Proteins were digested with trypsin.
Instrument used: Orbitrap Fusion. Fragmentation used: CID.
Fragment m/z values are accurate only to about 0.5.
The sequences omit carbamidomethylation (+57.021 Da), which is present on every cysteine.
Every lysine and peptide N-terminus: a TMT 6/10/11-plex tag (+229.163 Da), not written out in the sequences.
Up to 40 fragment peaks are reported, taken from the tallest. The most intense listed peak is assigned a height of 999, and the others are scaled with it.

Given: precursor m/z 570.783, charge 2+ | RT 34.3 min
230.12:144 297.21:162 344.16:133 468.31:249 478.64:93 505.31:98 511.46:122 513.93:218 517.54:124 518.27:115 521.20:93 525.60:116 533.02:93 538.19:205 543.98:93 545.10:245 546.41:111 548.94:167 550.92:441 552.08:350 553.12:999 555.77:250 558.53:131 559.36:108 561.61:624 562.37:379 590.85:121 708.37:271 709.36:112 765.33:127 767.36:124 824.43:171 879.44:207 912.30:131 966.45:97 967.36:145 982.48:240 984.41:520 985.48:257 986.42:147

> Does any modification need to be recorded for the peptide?
None to report.

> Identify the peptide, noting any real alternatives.
SGGGGYGNSR (very high, 99%)

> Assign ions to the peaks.
y8 767.36, y9 +G 824.43, b5 545.10, b6 +Y 708.37, b7 +G 765.33, b8 +N 879.44, b9 +S 966.45, prec-H2O++ 561.61, b6 isotope 709.36

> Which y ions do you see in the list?
y8 and y9.

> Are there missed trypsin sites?
Missed cleavages: none.

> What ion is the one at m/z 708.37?
The annotation at m/z 708.37 is b6, which stands for the first 6 residues (SGGGGY), charge 1+.

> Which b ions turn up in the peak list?
b5, b6, b7, b8 and b9.